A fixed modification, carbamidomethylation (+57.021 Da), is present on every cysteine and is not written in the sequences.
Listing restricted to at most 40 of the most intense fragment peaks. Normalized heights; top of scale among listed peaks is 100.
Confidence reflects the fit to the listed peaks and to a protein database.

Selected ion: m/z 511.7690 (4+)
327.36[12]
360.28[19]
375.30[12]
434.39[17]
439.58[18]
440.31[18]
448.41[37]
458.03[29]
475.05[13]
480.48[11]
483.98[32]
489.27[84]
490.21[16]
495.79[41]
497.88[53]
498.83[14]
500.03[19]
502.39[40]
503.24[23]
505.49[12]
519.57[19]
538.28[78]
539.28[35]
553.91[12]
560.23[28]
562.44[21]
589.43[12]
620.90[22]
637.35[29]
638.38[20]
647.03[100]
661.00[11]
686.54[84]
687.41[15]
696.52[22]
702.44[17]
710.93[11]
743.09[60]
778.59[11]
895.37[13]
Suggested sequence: RPAEAQAYKVEQLAEGQR
Reliability: 90%
Could also be: none close
PTMs: none
Chemical formula: C87H142N28O29
Precursor error: -1.4 ppm
Matched intensity: 36%
Bond coverage: 6 of 17
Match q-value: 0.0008
Neutral mass: 2043.047 Da
Order not shown by the fragments: R1-Q6, Y8-Q12, G16-R18
Fragment matches:
327.36[12] <b6^2+>
360.28[19] <y3>
375.30[12] <unknown>
434.39[17] <unknown>
439.58[18] <unknown>
440.31[18] <unknown>
448.41[37] <unknown>
458.03[29] <unknown>
475.05[13] <unknown>
480.48[11] <unknown>
483.98[32] <unknown>
489.27[84] <y4>
490.21[16] <y4 isotope>
495.79[41] <b13^3+>
497.88[53] <unknown>
498.83[14] <unknown>
500.03[19] <unknown>
502.39[40] <unknown>
503.24[23] <unknown>
505.49[12] <unknown>
519.57[19] <b14^3+>
538.28[78] <unknown>
539.28[35] <unknown>
553.91[12] <unknown>
560.23[28] <y5>
562.44[21] <unknown>
589.43[12] <unknown>
620.90[22] <unknown>
637.35[29] <unknown>
638.38[20] <unknown>
647.03[100] <unknown>
661.00[11] <y11^2+>
686.54[84] <b12^2+>
687.41[15] <unknown>
696.52[22] <y12^2+>
702.44[17] <unknown>
710.93[11] <unknown>
743.09[60] <b13^2+>
778.59[11] <b14^2+>
895.37[13] <unknown>

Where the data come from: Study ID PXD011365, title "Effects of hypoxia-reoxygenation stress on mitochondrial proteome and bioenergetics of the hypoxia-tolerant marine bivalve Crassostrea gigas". This sample is of Magallana gigas origin. Sample conditions: material: gill mitochondria; extract: phosphoprotein-enriched mitochondrial proteins. Digestion of the proteins employed trypsin. Fragment masses are of low resolution, good to about 0.5 m/z.